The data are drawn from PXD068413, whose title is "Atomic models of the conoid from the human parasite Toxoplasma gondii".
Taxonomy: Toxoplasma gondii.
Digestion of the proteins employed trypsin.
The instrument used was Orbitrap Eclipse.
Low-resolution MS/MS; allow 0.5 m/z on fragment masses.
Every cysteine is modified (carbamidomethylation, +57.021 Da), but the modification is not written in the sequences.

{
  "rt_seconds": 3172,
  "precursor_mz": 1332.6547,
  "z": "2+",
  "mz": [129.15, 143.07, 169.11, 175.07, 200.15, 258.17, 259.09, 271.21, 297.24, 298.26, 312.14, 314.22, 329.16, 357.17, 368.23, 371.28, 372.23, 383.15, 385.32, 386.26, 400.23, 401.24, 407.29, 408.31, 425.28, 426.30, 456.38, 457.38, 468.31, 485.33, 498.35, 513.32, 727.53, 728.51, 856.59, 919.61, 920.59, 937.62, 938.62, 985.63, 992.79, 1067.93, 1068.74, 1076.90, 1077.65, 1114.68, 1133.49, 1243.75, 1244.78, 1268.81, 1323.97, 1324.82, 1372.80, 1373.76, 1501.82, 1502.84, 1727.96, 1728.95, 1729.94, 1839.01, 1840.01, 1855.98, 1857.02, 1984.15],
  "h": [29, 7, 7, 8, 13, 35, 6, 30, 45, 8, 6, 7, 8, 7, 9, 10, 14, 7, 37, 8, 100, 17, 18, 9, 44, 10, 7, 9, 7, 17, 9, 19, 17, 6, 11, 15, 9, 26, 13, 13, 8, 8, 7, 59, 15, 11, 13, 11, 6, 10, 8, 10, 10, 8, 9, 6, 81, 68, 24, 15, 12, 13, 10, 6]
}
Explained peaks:
m/z 143.07: b2
m/z 175.07: y1
m/z 271.21: b3
m/z 368.23: y3-NH3
m/z 372.23: a4
m/z 383.15: b4-NH3
m/z 385.32: y3
m/z 386.26: y3 iso1
m/z 400.23: b4
m/z 401.24: b4 iso1
m/z 485.33: a5
m/z 498.35: y4
m/z 513.32: b5
m/z 727.53: y6
m/z 728.51: y6 iso1
m/z 856.59: y7
m/z 919.61: b9-H2O
m/z 937.62: b9
m/z 938.62: b9 iso1
m/z 985.63: y8
m/z 992.79: y16^2
m/z 1076.90: y18^2
m/z 1114.68: y9
m/z 1133.49: y19^2
m/z 1243.75: y10
m/z 1244.78: y10 iso1
m/z 1323.97: precursor-H2O^2
m/z 1372.80: y11
m/z 1373.76: y11 iso1
m/z 1501.82: y12
m/z 1502.84: y12 iso1
m/z 1727.96: y14
m/z 1728.95: y14 iso1
m/z 1839.01: y15-NH3
m/z 1840.01: y15-NH3 iso1
m/z 1855.98: y15
m/z 1857.02: y15 iso1
m/z 1984.15: y16
Peptide: AAQEIPAKQPEEEEEEETQIPLR
Conf.: 99%
Precursor mass error: +0.8 ppm
Protein: Uncharacterized protein (TGME49_246940, A0A125YH80)
Position in protein: 26-48